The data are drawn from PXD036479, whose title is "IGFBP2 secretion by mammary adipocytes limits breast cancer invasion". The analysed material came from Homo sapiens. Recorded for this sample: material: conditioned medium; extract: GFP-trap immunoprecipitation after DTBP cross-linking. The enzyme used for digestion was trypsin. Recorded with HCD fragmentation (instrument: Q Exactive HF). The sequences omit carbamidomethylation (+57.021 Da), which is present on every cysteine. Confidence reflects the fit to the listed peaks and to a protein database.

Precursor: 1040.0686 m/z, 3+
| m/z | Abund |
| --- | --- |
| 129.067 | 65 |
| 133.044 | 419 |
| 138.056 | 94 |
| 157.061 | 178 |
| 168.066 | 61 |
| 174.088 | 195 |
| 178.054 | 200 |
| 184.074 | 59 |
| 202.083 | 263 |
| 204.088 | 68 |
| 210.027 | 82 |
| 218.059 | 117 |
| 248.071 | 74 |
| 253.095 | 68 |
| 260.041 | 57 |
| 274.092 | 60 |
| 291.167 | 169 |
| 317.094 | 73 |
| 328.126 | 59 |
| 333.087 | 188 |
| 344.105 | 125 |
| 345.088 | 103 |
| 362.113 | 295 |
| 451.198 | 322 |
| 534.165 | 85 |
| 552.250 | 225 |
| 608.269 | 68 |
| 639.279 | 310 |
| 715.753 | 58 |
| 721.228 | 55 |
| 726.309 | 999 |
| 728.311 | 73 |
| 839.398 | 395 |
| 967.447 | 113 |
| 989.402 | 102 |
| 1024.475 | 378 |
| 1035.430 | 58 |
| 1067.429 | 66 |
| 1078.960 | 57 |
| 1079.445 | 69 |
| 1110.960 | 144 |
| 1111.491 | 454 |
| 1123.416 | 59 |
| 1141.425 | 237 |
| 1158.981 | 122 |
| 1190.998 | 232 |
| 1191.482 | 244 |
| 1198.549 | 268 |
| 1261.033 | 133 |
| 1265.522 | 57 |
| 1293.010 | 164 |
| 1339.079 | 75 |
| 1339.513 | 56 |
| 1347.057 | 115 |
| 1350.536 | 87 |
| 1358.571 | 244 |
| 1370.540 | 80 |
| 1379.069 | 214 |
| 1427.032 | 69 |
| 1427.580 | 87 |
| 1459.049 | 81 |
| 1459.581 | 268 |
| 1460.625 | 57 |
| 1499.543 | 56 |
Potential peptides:
1. NSCGDGFCSRPNM[Oxidation]CTCSSGQISSTCGSK - 0.99
Modifications: oxidation on M13
Elemental formula: C116H188N40O49S6
Precursor mass error: +2.1 ppm
Intensity explained: 71%
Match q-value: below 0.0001
Source protein: Fibrillin-2 (FBN2, P35556)
Location: 117-144
Taxon: Homo sapiens
Residues the ladder does not order: N1-S2, G6-C8, P11-M13, C14-T15, G26-K28
Annotated peaks: 291.167 is y3, 451.198 is y4, 552.250 is y5, 639.279 is y6, 726.309 is y7, 839.398 is y8, 967.447 is y9, 1024.475 is y10, 1111.491 is y11, 1198.549 is y12, 1358.571 is y13, 989.402 is y18^2, 1067.429 is y19^2, 1110.960 is y20^2, 1293.010 is y23^2, 1350.536 is y24^2, 1379.069 is y25^2, 1459.049 is y26^2, 202.083 is b2, 362.113 is b3, 534.165 is b5, 1141.425 is b10, 1499.543 is b13, 1078.960 is y20-CH4SO^2, 1370.540 is y25-NH3^2, 184.074 is b2-H2O, 344.105 is b3-H2O, 345.088 is b3-NH3, 721.228 is b7-NH3, 1123.416 is b10-H2O, 174.088 is a2, 218.059 is int. CG, 248.071 is int. SC, 333.087 is int. CGD, 133.044 is imm. C(cam)